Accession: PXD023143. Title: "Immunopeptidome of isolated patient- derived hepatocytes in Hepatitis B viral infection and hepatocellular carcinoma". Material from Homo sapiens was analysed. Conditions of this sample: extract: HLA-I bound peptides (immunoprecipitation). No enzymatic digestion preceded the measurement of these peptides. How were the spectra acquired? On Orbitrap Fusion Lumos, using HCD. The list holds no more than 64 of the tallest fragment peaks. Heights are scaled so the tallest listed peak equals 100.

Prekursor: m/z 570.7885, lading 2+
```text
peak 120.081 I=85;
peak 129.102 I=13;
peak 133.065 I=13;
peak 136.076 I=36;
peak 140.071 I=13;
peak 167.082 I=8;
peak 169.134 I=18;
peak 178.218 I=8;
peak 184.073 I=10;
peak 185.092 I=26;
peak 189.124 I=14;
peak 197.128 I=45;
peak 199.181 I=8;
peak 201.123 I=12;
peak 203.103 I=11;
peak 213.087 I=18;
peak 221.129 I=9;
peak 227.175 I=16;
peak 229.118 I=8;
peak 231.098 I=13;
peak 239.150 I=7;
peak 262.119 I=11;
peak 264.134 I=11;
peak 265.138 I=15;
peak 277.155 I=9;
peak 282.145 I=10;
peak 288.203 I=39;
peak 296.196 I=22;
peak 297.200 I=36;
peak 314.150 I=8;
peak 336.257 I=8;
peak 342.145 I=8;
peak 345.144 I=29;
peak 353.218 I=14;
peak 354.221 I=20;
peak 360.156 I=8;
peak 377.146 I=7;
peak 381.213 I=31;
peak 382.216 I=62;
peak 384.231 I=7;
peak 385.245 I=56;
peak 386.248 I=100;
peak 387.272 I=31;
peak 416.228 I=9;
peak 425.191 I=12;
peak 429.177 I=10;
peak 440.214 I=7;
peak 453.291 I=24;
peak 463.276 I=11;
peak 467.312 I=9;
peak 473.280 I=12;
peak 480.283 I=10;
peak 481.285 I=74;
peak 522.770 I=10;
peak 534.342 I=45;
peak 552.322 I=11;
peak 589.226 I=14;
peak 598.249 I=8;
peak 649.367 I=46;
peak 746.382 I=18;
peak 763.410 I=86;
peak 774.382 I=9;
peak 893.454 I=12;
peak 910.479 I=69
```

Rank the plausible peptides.
ETFNDFVRL
Assignment confidence: 0.99

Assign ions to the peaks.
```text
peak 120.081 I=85 imm F;
peak 129.102 I=13 none;
peak 133.065 I=13 none;
peak 136.076 I=36 none;
peak 140.071 I=13 none;
peak 167.082 I=8 none;
peak 169.134 I=18 none;
peak 178.218 I=8 none;
peak 184.073 I=10 none;
peak 185.092 I=26 none;
peak 189.124 I=14 none;
peak 197.128 I=45 none;
peak 199.181 I=8 none;
peak 201.123 I=12 none;
peak 203.103 I=11 a2;
peak 213.087 I=18 b2-H2O;
peak 221.129 I=9 none;
peak 227.175 I=16 none;
peak 229.118 I=8 none;
peak 231.098 I=13 b2;
peak 239.150 I=7 none;
peak 262.119 I=11 none;
peak 264.134 I=11 none;
peak 265.138 I=15 none;
peak 277.155 I=9 none;
peak 282.145 I=10 none;
peak 288.203 I=39 y2;
peak 296.196 I=22 none;
peak 297.200 I=36 none;
peak 314.150 I=8 none;
peak 336.257 I=8 none;
peak 342.145 I=8 none;
peak 345.144 I=29 none;
peak 353.218 I=14 none;
peak 354.221 I=20 none;
peak 360.156 I=8 b3-H2O;
peak 377.146 I=7 int. FND;
peak 381.213 I=31 none;
peak 382.216 I=62 none;
peak 384.231 I=7 none;
peak 385.245 I=56 none;
peak 386.248 I=100 none;
peak 387.272 I=31 y3;
peak 416.228 I=9 none;
peak 425.191 I=12 none;
peak 429.177 I=10 none;
peak 440.214 I=7 none;
peak 453.291 I=24 none;
peak 463.276 I=11 none;
peak 467.312 I=9 none;
peak 473.280 I=12 none;
peak 480.283 I=10 none;
peak 481.285 I=74 none;
peak 522.770 I=10 none;
peak 534.342 I=45 y4;
peak 552.322 I=11 none;
peak 589.226 I=14 b5-H2O;
peak 598.249 I=8 none;
peak 649.367 I=46 y5;
peak 746.382 I=18 y6-NH3;
peak 763.410 I=86 y6;
peak 774.382 I=9 none;
peak 893.454 I=12 y7-NH3;
peak 910.479 I=69 y7
```

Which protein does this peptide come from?
Origin recognition complex subunit 5 (ORC5, O43913), residues 97 to 105.

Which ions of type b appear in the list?
b2.

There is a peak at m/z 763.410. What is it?
Ion: y6. m/z: 763.410. Corresponds to the last 6 residues (NDFVRL), charge 1+.

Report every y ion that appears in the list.
y2, y3, y4, y5, y6 and y7.